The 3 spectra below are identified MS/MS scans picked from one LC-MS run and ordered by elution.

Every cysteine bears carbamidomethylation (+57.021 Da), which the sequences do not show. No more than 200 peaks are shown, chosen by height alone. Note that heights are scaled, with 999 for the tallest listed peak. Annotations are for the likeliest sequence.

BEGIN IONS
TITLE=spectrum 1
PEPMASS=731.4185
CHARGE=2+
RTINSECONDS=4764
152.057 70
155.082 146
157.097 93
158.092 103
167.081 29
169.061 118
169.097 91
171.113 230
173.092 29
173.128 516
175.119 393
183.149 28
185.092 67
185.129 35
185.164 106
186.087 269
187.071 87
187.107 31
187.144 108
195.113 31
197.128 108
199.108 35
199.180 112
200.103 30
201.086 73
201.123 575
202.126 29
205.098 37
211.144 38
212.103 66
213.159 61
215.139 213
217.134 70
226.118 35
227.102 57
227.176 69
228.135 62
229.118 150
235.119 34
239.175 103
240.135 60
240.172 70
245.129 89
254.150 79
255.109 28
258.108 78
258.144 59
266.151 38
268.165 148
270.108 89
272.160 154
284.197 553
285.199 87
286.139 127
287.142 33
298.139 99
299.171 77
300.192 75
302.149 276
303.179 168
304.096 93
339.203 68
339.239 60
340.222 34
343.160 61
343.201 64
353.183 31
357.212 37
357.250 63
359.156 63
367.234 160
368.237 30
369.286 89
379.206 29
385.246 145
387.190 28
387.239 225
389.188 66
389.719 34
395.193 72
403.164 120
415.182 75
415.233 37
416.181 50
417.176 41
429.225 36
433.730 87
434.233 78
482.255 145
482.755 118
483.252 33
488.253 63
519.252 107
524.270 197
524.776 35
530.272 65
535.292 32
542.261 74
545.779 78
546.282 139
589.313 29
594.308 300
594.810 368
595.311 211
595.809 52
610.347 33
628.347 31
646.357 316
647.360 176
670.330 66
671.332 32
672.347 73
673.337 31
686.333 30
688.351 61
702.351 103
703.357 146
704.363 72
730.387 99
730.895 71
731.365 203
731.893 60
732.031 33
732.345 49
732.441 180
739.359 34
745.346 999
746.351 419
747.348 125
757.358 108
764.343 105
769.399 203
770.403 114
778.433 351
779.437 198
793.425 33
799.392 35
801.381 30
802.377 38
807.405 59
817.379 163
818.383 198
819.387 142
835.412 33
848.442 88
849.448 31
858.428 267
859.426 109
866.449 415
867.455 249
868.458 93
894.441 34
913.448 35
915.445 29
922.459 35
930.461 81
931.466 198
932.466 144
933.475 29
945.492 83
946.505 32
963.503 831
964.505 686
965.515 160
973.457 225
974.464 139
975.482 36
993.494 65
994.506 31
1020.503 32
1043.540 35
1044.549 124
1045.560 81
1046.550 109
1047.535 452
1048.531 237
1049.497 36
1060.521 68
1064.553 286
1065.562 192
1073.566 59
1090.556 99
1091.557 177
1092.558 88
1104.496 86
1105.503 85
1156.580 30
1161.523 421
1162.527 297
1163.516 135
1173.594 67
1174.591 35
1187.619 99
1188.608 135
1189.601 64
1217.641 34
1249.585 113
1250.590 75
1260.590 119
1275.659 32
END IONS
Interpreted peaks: b2 = 171.113 | b3 = 284.197 | b3 iso1 = 285.199 | internal GLIT = 385.246 | internal PPPH = 429.225 | y7^2 = 433.730 | y7^2 iso1 = 434.233 | y8^2 = 482.255 | y8^2 iso1 = 482.755 | y9-NH3^2 = 524.270 | y9-NH3^2 iso1 = 524.776 | internal PPPHT = 530.272 | y4 = 535.292 | y5 = 672.347 | y6 = 769.399 | y6 iso1 = 770.403 | y7-H2O = 848.442 | y7-H2O iso1 = 849.448 | y7 = 866.449 | y7 iso1 = 867.455 | y7 iso2 = 868.458 | y8-H2O = 945.492 | y8 = 963.503 | y8 iso1 = 964.505 | y8 iso2 = 965.515 | y9-H2O = 1046.550 | y9-NH3 = 1047.535 | y9-NH3 iso1 = 1048.531 | y9 = 1064.553 | y9 iso1 = 1065.562
Peptide call: LGLITPPPHTWTK via the M+1 peak - 99%

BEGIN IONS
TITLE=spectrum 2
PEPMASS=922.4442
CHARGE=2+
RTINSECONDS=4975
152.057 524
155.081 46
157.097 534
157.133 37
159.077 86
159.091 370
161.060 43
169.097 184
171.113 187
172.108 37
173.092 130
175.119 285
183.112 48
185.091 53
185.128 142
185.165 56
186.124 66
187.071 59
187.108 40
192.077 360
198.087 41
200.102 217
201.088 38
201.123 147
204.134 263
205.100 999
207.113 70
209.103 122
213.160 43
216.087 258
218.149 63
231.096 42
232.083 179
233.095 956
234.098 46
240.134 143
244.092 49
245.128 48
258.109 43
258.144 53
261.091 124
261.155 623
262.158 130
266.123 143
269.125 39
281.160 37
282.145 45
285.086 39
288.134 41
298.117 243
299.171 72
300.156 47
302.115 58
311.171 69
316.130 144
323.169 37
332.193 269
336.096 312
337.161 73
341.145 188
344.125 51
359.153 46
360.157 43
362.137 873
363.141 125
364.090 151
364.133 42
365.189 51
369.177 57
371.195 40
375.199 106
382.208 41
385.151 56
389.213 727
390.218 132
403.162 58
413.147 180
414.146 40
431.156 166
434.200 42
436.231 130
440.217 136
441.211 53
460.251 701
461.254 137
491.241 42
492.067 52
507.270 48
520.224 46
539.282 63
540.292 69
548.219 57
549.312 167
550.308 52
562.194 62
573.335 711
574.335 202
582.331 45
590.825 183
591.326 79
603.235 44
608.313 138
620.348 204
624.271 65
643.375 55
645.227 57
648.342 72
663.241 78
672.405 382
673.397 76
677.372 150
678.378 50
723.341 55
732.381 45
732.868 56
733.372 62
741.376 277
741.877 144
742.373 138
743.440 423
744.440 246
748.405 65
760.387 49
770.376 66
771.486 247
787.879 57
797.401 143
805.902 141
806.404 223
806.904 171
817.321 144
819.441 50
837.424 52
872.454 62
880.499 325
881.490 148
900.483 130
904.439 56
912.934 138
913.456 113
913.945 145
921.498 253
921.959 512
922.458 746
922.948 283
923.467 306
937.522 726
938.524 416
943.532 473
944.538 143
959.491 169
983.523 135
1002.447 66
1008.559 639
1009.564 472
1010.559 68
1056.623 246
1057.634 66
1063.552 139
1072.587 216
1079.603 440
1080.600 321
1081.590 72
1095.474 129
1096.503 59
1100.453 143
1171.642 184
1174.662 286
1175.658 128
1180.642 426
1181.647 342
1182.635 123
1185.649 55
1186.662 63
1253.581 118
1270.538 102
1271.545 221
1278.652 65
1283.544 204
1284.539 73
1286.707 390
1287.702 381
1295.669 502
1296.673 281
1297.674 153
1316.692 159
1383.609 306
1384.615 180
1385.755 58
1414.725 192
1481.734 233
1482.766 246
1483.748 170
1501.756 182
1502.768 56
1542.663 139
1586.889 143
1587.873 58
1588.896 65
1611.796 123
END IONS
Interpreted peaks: internal TA-H2O = 155.081 | internal LA-CO = 157.133 | immonium W = 159.091 | internal AV = 171.113 | internal TA = 173.092 | internal LA = 185.128 | internal VL-CO = 185.165 | y2-H2O = 186.124 | y2-NH3 = 187.108 | internal AAG = 200.102 | y2 = 204.134 | a2 = 205.100 | internal HA = 209.103 | internal VL = 213.160 | b2 = 233.095 | b2 iso1 = 234.098 | internal ME = 261.091 | y3 = 261.155 | y3 iso1 = 262.158 | internal AGH = 266.123 | internal EW-CO = 288.134 | internal EW-H2O = 298.117 | internal WD = 302.115 | internal EW = 316.130 | y4 = 332.193 | internal AAGH = 337.161 | b3-H2O = 344.125 | internal DTAA = 359.153 | b3 = 362.137 | b3 iso1 = 363.141 | internal WDT-H2O = 385.151 | y5 = 389.213 | y5 iso1 = 390.218 | internal WDT = 403.162 | internal EWD-H2O = 413.147 | internal EWD-H2O iso1 = 414.146 | internal EWD = 431.156 | y6 = 460.251 | y6 iso1 = 461.254 | a4 = 520.224 | b4 = 548.219 | internal MEWD = 562.194 | y7 = 573.335 | y7 iso1 = 574.335 | y14^2 = 590.825 | y14^2 iso1 = 591.326 | b5-H2O = 645.227 | y15^2 = 648.342 | b5 = 663.241 | y8 = 672.405 | y16-NH3^2 = 732.868 | y16-NH3^2 iso1 = 733.372 | y16^2 = 741.376 | y16^2 iso1 = 741.877 | y16^2 iso2 = 742.373 | y9 = 743.440 | y9 iso1 = 744.440 | y17^2 = 805.902 | y17^2 iso1 = 806.404 | y17^2 iso2 = 806.904 | b7-H2O = 817.321 | y10 = 880.499 | p-H2O^2 = 912.934 | y11 = 937.522 | y11 iso1 = 938.524 | y12 = 1008.559 | y12 iso1 = 1009.564 | y12 iso2 = 1010.559 | y13 = 1079.603 | y13 iso1 = 1080.600 | b10 = 1100.453 | y14 = 1180.642 | y14 iso1 = 1181.647 | y15-NH3 = 1278.652 | y15 = 1295.669 | y15 iso1 = 1296.673 | y15 iso2 = 1297.674 | y16 = 1481.734
Peptide call: TMEWDTAAGHAVLAGAGGK via the M+1 peak - 99%

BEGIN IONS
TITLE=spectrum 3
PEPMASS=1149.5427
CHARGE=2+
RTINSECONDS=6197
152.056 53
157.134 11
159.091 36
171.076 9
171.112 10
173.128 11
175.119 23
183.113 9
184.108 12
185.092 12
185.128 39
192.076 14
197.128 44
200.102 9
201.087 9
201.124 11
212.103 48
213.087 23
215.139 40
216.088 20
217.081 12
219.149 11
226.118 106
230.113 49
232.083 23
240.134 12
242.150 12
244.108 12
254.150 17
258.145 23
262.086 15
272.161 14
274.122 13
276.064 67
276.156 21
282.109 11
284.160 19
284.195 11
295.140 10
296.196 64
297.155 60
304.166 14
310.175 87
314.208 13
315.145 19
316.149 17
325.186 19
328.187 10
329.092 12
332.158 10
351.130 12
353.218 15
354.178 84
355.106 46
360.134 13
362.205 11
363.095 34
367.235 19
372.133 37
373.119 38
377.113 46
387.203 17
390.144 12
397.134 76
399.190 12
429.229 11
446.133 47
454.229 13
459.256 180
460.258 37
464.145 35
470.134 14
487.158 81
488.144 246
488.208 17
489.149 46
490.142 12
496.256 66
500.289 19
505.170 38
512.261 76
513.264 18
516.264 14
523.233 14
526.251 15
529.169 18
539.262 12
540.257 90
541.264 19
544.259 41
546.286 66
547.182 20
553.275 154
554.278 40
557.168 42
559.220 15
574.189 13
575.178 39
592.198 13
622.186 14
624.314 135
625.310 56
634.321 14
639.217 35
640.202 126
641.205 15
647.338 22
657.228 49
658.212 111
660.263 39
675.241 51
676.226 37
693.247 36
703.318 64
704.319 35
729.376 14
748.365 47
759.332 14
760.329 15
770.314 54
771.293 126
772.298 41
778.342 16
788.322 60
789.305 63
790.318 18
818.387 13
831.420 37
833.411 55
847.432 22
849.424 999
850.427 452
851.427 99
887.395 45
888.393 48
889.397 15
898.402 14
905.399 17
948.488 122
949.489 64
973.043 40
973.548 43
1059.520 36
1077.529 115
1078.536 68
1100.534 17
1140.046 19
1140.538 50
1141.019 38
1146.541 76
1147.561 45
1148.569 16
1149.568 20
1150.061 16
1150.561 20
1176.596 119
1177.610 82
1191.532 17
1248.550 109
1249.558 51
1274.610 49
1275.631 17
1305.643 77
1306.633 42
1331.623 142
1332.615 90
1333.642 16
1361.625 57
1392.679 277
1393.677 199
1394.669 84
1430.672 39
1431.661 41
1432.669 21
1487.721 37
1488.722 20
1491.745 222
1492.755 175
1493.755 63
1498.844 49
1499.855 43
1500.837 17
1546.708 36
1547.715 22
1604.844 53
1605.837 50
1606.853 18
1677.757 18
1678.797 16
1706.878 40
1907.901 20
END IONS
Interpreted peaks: immonium W = 159.091 | internal VP = 197.128 | internal QA = 200.102 | b2-H2O = 212.103 | b2-NH3 = 213.087 | internal TI = 215.139 | internal SE = 217.081 | internal PQ = 226.118 | b2 = 230.113 | internal GW = 244.108 | internal TC = 262.086 | internal CD = 276.064 | internal TIV-H2O = 296.196 | internal PQA = 297.155 | y2 = 310.175 | internal TIV = 314.208 | internal AGW = 315.145 | internal VSE = 316.149 | internal VPQ = 325.186 | internal VEV = 328.187 | internal PQAG = 354.178 | internal CDS = 363.095 | b3-H2O = 372.133 | b3-NH3 = 373.119 | internal TCD = 377.113 | b3 = 390.144 | internal EVPQ = 454.229 | internal TCDS = 464.145 | b4-H2O = 487.158 | b4-NH3 = 488.144 | b4-NH3 iso1 = 489.149 | y3 = 496.256 | b4 = 505.170 | internal PQAGW = 540.257 | internal PQAGW iso1 = 541.264 | y4 = 553.275 | y4 iso1 = 554.278 | b5-H2O = 574.189 | b5-NH3 = 575.178 | b5 = 592.198 | y5 = 624.314 | b6-H2O = 675.241 | b6-NH3 = 676.226 | b6 = 693.247 | internal PQAGWY = 703.318 | internal PQAGWY iso1 = 704.319 | b7-H2O = 788.322 | b7-NH3 = 789.305 | y7 = 849.424 | y7 iso1 = 850.427 | y7 iso2 = 851.427 | b8-H2O = 887.395 | b8-H2O iso1 = 888.393 | b8-H2O iso2 = 889.397 | b8 = 905.399 | y8 = 948.488 | y8 iso1 = 949.489 | y9-H2O = 1059.520 | y9 = 1077.529 | y9 iso1 = 1078.536 | p-H2O^2 = 1140.046 | p-NH3^2 = 1140.538 | y10 = 1176.596 | y11 = 1305.643 | y12 = 1392.679 | y12 iso1 = 1393.677 | y12 iso2 = 1394.669 | y13 = 1491.745 | y13 iso1 = 1492.755 | y13 iso2 = 1493.755 | y14 = 1604.844 | y14 iso1 = 1605.837 | y14 iso2 = 1606.853
Peptide call: QTCDSTIVSEVEVPQAGWYK via the M+1 peak - 99%

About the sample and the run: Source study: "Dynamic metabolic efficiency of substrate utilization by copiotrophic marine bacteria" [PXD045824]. The study's record names Alteromonas macleodii and Ruegeria pomeroyi DSS-3. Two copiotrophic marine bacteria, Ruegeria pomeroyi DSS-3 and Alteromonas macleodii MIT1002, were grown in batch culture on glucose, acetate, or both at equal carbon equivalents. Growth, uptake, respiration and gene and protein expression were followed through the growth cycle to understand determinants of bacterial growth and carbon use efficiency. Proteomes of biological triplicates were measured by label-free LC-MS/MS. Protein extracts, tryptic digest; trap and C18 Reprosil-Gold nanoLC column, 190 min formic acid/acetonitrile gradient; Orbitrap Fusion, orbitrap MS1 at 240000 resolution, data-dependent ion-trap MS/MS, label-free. Protein digestion was performed with trypsin. These spectra were measured on Orbitrap Fusion.